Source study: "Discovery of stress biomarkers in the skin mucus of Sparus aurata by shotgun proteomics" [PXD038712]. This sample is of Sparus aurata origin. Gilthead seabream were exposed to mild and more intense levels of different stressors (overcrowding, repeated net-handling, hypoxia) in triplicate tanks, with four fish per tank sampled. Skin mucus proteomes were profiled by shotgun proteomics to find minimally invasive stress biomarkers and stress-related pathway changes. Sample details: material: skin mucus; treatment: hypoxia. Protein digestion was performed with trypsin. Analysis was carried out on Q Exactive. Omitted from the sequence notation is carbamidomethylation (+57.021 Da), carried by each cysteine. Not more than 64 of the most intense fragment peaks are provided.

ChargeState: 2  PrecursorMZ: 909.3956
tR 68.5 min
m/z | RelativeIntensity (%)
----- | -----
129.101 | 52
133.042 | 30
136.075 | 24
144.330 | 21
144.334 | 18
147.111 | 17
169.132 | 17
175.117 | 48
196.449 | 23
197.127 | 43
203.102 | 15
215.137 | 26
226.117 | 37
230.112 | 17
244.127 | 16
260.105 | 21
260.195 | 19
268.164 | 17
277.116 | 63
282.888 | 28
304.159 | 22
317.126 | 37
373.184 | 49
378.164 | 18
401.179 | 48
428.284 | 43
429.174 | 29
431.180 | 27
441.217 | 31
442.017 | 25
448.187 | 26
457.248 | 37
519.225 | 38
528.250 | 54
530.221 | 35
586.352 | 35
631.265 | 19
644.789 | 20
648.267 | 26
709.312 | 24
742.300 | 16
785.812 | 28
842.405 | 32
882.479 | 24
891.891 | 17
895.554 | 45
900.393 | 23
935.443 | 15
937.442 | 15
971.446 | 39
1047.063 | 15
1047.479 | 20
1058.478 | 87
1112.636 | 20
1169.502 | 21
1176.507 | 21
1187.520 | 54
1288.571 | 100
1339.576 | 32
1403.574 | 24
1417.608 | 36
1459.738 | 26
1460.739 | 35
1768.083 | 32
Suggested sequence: (pyro)-QAAFETESENSLSHER
Posterior probability: 90%
Molecular formula: C75H112N22O31; Calculated monoisotopic mass: 1816.7864 Da; Mass error: -5.4 ppm; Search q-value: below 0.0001; Species: Sparus aurata; Stretches of unproven order: Q1-F4, N10-L12
Assigned peaks:
175.117,y1
226.117,a3
304.159,y2
373.184,a4
378.164,FET internal
401.179,b4
441.217,y3
528.250,y4
530.221,b5
631.265,b6
644.789,y11^2+
709.312,y12^2+
742.300,b7-18
842.405,y7
900.393,precursor-18^2+
971.446,y8
1058.478,y9
1169.502,y10-18
1187.520,y10
1288.571,y11
1417.608,y12